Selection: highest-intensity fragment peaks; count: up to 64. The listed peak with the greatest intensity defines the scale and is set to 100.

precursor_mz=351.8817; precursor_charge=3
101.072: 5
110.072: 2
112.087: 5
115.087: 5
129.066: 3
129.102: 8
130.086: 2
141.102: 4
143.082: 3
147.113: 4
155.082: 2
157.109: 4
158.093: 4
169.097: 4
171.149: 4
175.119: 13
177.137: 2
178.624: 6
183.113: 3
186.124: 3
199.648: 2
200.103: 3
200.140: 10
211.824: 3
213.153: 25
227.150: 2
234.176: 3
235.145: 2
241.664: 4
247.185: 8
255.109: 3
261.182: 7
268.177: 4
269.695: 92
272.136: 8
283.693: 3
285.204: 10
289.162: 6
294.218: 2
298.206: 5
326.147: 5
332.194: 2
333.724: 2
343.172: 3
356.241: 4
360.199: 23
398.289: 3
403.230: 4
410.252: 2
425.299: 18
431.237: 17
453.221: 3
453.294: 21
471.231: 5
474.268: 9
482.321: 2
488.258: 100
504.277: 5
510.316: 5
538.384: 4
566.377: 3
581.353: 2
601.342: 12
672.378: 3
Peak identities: y1 +R at 175.12 | y2 +N at 289.16 | y3 +A at 360.20 | y4 +A at 431.24 | y5 +G at 488.26 | y6 +L at 601.34 | y7 +A at 672.38 | b2 +RK at 285.20 | b4 +PA at 453.29 | b4^2+ at 227.15 | b5 +L at 566.38 | b5^2+ at 283.69 | y1-H2O at 157.11 | y1-NH3 at 158.09 | y2-NH3 at 272.14 | y3-NH3 at 343.17 | y5-NH3 at 471.23 | b2-NH3 at 268.18 | a4 at 425.30 | a5 at 538.38 | internal-GA-CO at 101.07 | internal-AA-CO at 115.09 | internal-GA at 129.07 | internal-PA-CO at 141.10 | internal-AA at 143.08 | internal-PA at 169.10 | internal-GAA at 200.10 | imm. R-NH3 at 112.09
Candidate: RKPALGAANR
Reliability: firm
Modified residues: none; Calculated mass: 1052.6203 Da; Mass error: +2.8 ppm; Matched intensity: 54%; From protein: Lactoperoxidase (LPO, P22079); Residues: 149-158; Species: Homo sapiens; Measured neutral mass: 1052.623 Da; Order not fixed by the main ion series: R1-K2

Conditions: The sample was sourced from Homo sapiens. Experimental condition: material: stimulated saliva; extract: LysC and trypsin digest; method: nano-LC C18 reversed phase, Q Exactive HF, top12 DDA HCD. Protease: trypsin. Peptides were fragmented with HCD.